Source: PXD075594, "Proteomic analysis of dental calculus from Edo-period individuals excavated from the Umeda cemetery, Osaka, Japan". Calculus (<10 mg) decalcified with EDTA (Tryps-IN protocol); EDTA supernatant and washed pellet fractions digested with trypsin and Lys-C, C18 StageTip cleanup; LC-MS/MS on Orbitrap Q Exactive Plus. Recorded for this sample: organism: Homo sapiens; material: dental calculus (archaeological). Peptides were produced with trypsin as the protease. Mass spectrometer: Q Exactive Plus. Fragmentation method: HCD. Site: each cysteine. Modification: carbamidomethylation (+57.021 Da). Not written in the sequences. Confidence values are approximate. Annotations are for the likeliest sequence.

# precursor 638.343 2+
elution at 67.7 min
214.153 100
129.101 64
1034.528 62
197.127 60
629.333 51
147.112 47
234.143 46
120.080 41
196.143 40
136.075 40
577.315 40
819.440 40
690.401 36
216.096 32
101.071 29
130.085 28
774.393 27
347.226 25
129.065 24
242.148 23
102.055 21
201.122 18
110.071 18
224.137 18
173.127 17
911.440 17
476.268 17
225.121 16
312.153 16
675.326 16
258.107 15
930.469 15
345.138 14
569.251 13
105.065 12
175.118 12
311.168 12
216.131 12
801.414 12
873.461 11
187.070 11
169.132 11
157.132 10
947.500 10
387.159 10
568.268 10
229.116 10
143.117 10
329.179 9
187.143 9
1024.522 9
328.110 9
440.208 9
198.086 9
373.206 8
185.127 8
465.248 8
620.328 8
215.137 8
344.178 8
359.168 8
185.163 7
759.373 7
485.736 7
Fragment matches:
m/z 147.112: y1+
m/z 234.143: y2+
m/z 347.226: y3+
m/z 476.268: y4+
m/z 577.315: y5+
m/z 690.401: y6+
m/z 819.440: y7+
m/z 947.500: y8+
m/z 1034.528: y9+
m/z 242.148: b2+
m/z 329.179: b3+
m/z 129.101: y1-H2O+
m/z 130.085: y1-NH3+
m/z 216.131: y2-H2O+
m/z 930.469: y8-NH3+
m/z 465.248: y8-H2O++
m/z 224.137: b2-H2O+
m/z 225.121: b2-NH3+
m/z 311.168: b3-H2O+
m/z 312.153: b3-NH3+
m/z 440.208: b4-NH3+
m/z 568.268: b5-H2O+
m/z 569.251: b5-NH3+
m/z 911.440: b8-H2O+
m/z 1024.522: b9-H2O+
m/z 101.071: a1+
m/z 214.153: a2+
m/z 629.333: parent-H2O++
m/z 173.127: IS-CO internal
m/z 187.143: LT-CO internal
m/z 197.127: LT-H2O internal
m/z 198.086: SQ-H2O internal
m/z 201.122: IS internal
m/z 215.137: LT internal
m/z 216.096: SQ internal
m/z 258.107: QE internal
m/z 344.178: ELT internal
m/z 345.138: SQE internal
m/z 102.055: E immonium
Top hit: QISQELTELSK (99%)
PTMs: none | Chemical formula: C54H94N14O21 | Cleavages seen: 9 of 10 | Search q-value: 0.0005